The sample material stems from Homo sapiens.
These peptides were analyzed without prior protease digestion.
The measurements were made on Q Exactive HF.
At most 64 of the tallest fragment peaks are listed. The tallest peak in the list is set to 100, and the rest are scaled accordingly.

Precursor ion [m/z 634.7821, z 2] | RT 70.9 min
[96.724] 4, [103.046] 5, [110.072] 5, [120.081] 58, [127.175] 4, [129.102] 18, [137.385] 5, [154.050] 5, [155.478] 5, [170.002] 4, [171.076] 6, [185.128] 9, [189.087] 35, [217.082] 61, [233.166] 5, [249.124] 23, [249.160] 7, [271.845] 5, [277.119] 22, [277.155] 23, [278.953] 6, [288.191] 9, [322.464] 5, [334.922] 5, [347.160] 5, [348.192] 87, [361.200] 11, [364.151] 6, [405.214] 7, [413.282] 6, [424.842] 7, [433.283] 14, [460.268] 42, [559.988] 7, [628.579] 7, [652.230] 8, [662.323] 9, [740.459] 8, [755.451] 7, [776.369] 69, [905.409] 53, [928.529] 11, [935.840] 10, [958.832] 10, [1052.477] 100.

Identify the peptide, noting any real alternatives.
SEFENSDVRW (prob. 99%)

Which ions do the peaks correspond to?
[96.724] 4 ?, [103.046] 5 ?, [110.072] 5 ?, [120.081] 58 immonium F, [127.175] 4 ?, [129.102] 18 ?, [137.385] 5 ?, [154.050] 5 ?, [155.478] 5 ?, [170.002] 4 ?, [171.076] 6 ?, [185.128] 9 ?, [189.087] 35 a2, [217.082] 61 b2, [233.166] 5 ?, [249.124] 23 EF-CO internal, [249.160] 7 ?, [271.845] 5 ?, [277.119] 22 EF internal, [277.155] 23 ?, [278.953] 6 ?, [288.191] 9 ?, [322.464] 5 ?, [334.922] 5 ?, [347.160] 5 ?, [348.192] 87 ?, [361.200] 11 y2, [364.151] 6 b3, [405.214] 7 ?, [413.282] 6 ?, [424.842] 7 ?, [433.283] 14 ?, [460.268] 42 y3, [559.988] 7 ?, [628.579] 7 ?, [652.230] 8 ?, [662.323] 9 y5, [740.459] 8 ?, [755.451] 7 ?, [776.369] 69 y6, [905.409] 53 y7, [928.529] 11 ?, [935.840] 10 ?, [958.832] 10 ?, [1052.477] 100 y8.

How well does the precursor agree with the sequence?
Computed m/z 634.7807, giving +2.1 ppm error.

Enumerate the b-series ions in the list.
b2 and b3.